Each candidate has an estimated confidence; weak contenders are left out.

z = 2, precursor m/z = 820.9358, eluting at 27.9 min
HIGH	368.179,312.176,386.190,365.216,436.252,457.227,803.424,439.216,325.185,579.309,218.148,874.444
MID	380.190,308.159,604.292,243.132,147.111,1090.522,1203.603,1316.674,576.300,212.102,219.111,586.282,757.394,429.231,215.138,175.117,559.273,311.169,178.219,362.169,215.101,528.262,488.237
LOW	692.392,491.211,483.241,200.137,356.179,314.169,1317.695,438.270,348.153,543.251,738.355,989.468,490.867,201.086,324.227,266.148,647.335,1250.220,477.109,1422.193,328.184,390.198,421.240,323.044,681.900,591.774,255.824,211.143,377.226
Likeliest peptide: NPLLLTDGYKVDHR
Conf.: very high
Modifications: none; Molecular formula: C73H117N21O22; Bonds covered: 8 of 13; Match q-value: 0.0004; Order not fixed by the main ion series: N1-P2, G8-D12
Peaks accounted for:
ion	m/z
y_1	175.117
b_2	212.102
b_3-NH3	308.159
y_2	312.176
internal PLL	324.227
b_3	325.185
b_4-NH3	421.240
b_4	438.270
y_7	874.444
y_8	989.468
y_9	1090.522
y_10	1203.603
y_11	1316.674

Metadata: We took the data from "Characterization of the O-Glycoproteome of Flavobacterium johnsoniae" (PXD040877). Biological source: Flavobacterium johnsoniae UW101. Proteolytic enzyme: trypsin. Acquired on Orbitrap Fusion Lumos.